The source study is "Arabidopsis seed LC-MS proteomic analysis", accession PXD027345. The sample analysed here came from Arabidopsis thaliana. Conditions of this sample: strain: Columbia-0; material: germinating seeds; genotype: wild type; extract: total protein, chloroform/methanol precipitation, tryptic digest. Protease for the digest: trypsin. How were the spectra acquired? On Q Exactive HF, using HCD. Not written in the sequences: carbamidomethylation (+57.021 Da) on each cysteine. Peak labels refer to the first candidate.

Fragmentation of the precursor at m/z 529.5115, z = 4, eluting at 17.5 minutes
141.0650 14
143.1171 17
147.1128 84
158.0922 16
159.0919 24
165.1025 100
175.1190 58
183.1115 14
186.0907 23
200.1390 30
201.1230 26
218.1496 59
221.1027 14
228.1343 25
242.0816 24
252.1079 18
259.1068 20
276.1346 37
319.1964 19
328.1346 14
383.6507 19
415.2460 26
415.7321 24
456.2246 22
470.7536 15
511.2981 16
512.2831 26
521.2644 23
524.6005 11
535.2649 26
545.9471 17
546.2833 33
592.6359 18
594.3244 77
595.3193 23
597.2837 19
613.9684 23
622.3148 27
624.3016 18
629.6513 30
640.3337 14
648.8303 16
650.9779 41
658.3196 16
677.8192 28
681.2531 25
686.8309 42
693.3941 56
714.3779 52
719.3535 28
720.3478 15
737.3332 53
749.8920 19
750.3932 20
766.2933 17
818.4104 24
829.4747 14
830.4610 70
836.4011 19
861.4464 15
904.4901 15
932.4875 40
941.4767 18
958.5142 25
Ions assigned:
- 147.1128: y1
- 594.3244: y5
- 830.4610: y7
- 218.1496: y2
- 693.3941: y6
- 276.1346: b2
- 546.2833: y14 3+ 13C
- 200.1390: y2-H2O
- 201.1230: y2-NH3
- 958.5142: y8
- 415.7321: y7 2+
- 613.9684: y16 3+
- 259.1068: b2-NH3
- 750.3932: y13 2+ 13C
- 749.8920: y13 2+
- 319.1964: y3
- 941.4767: y8-NH3
- 545.9471: y14 3+
- 470.7536: y8-H2O 2+
Ranked matches:
#1 FQGM[+15.9949]HGQQQVQHVFQTAK, 0.99
Elemental formula: C92H139N29O27S; Theoretical neutral mass: 2114.0116 Da; Precursor mass error: +2.5 ppm; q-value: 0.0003; Protein's organism: Arabidopsis thaliana; Order taken from the database: F1-Q2, G3-M4, G6-V10, F14-Q15